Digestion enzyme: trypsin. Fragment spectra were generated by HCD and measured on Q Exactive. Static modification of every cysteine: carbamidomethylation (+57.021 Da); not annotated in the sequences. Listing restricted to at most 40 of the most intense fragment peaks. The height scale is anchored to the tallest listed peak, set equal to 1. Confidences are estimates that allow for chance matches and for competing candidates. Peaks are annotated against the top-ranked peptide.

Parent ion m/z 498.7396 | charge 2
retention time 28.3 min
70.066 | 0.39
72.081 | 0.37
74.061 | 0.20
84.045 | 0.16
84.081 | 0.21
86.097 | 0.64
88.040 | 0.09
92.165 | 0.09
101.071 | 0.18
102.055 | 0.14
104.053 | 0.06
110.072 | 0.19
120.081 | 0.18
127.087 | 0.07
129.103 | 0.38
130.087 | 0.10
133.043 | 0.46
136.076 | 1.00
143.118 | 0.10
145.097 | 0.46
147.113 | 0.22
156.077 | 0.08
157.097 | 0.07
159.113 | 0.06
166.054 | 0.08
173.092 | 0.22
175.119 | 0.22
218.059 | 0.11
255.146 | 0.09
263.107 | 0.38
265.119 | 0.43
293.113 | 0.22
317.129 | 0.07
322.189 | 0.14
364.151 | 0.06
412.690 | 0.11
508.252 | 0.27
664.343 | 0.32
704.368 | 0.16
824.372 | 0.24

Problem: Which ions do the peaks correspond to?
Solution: 175.119 is y(1), 322.189 is y(2), 508.252 is y(4), 664.343 is y(6), 824.372 is y(7), 412.690 is y(7)^2, 173.092 is b(2), 74.061 is a(1), 145.097 is a(2), 317.129 is int CGV, 72.081 is immonium V, 84.045 is immonium E-18, 102.055 is immonium E, 120.081 is immonium F, 133.043 is immonium C(cam)

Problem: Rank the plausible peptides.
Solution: TACGVGEFR (90%)

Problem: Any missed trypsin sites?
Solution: Count: 0.

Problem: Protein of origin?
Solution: Prolow-density lipoprotein receptor-related protein 1 (Lrp1, Q91ZX7), residues 2604 to 2612.